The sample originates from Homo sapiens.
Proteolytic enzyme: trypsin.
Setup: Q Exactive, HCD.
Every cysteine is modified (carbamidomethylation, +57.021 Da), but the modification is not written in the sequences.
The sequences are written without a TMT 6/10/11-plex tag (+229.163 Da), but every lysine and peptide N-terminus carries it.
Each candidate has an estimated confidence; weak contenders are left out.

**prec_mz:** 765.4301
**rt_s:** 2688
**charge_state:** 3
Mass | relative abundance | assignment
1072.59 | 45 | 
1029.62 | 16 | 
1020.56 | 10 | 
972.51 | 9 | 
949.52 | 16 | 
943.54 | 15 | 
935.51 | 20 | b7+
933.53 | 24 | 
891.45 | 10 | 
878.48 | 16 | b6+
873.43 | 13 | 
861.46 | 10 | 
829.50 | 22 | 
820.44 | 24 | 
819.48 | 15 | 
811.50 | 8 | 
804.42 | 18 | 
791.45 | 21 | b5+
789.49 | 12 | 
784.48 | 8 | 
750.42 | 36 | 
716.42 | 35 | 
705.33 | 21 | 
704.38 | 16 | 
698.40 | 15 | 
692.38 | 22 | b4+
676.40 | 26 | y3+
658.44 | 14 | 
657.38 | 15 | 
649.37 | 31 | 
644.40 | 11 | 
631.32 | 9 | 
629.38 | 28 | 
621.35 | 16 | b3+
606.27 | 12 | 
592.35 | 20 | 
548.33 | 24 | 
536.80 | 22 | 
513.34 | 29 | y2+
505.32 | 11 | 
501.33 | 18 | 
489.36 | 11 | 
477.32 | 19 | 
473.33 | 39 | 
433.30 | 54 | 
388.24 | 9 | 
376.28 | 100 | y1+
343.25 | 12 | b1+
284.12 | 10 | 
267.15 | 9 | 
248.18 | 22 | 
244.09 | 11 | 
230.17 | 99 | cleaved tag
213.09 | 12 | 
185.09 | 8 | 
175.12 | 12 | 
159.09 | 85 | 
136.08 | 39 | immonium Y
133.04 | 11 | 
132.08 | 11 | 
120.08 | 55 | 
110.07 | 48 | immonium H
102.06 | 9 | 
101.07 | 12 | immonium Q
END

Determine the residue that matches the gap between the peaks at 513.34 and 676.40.
They sit 163.06 apart, and that matches tyrosine (Y) (residue mass 163.06).

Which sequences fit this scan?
{"IYDAVSGIDTQIIYHK": "almost certain, 99%"}

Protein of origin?
Laminin subunit alpha-4 (LAMA4, Q16363), residues 651 to 666.

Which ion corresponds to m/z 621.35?
The signal at m/z 621.35 is annotated b3+: the first 3 residues (IYD), charge 1+.